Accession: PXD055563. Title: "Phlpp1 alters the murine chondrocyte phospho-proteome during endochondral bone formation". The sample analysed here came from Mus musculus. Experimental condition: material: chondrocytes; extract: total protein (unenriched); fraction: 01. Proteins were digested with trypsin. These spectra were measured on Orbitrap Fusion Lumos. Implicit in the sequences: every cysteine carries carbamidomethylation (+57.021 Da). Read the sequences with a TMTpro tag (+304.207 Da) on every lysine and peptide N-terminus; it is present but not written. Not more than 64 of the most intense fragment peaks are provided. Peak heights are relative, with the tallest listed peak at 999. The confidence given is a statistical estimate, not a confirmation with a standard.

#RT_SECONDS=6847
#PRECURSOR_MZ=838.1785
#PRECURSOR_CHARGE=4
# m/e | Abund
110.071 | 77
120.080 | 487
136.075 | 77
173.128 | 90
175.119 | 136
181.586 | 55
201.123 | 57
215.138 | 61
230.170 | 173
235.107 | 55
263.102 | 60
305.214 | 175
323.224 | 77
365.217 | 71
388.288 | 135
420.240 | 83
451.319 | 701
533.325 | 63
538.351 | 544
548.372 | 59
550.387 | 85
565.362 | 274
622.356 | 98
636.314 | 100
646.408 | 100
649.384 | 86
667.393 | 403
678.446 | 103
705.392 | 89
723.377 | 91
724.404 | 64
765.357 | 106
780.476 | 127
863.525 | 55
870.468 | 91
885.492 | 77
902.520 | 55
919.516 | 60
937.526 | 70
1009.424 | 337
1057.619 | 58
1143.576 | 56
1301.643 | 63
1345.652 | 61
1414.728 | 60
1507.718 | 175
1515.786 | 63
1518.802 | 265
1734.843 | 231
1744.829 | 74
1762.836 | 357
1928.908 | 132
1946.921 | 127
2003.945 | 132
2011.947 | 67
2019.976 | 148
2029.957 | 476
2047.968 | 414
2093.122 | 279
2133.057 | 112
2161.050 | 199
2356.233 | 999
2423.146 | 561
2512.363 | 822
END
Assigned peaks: y1+ at 451.319 | b20+ at 2423.146 | y2+ at 538.351 | imm(F) at 120.080 | b17-H2O+ at 2029.957 | b17+ at 2047.968 | y3+ at 667.393 | b14+ at 1762.836 | b6+ at 1009.424 | a14+ at 1734.843 | b18+ at 2161.050 | b11+ at 1507.718 | tag ion at 305.214 | a17+ at 2019.976 | b16-H2O+ at 1928.908 | b16+ at 1946.921 | y4+ at 780.476 | a18+ at 2133.057 | b4+ at 765.357 | b3+ at 636.314 | y3-H2O+ at 649.384 | b14-H2O+ at 1744.829 | internal TL at 215.138 | internal FD at 263.102 | internal FD-CO at 235.107
First choice: SEDEEDLGTARPSAPSTLFDFLESK
Assignment confidence: 99%
Close rivals: none
Error: -0.3 ppm
Matched intensity: 54%
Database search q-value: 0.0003
Neutral mass: 3348.685 Da
Order taken from the database: S1-D3, E5-D6, L7-R11, P12-A14, P15-S16, F19-D20